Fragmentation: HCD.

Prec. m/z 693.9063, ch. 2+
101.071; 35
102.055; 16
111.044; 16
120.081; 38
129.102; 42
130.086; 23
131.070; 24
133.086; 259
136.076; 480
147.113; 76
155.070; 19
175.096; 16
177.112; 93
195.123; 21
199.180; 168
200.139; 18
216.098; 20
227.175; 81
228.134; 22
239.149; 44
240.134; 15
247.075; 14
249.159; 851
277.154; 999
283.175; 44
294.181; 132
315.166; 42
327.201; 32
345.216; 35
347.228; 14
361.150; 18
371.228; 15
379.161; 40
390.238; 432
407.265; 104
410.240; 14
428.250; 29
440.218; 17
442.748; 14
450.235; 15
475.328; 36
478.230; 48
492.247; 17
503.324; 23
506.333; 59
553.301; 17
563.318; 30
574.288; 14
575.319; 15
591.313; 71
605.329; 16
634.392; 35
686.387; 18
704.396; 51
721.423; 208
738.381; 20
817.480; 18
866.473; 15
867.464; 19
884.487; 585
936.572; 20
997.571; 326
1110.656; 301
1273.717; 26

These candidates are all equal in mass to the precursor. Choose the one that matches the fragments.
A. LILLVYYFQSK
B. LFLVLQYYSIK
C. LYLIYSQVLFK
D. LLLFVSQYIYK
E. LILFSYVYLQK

The answer is C, LYLIYSQVLFK. Matched b and y ions: 3 for A, 3 for B, 14 for C, 3 for D and 3 for E.

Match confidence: 99%
Ion assignments:
y1 +K	147.113
y2 +F	294.181
y3 +L	407.265
y4 +V	506.333
y5 +Q	634.392
y6 +S	721.423
y7 +Y	884.487
y7(2+)	442.748
y8 +I	997.571
y9 +L	1110.656
y10 +Y	1273.717
b2 +LY	277.154
b3 +L	390.238
b4 +I	503.324
y1-H2O	129.102
y1-NH3	130.086
y6-NH3	704.396
y7-H2O	866.473
y7-NH3	867.464
a2	249.159
a4	475.328
internal LI-CO	199.180
internal QV-CO	200.139
internal SQ	216.098
internal LI	227.175
internal QV	228.134
internal SQV	315.166
internal YSQ-H2O	361.150
internal YSQ	379.161
internal SQVL	428.250
internal YSQV	478.230
internal IYSQ	492.247
internal YLIY	553.301
Imm-Q	101.071
Imm-F	120.081
Imm-Y	136.076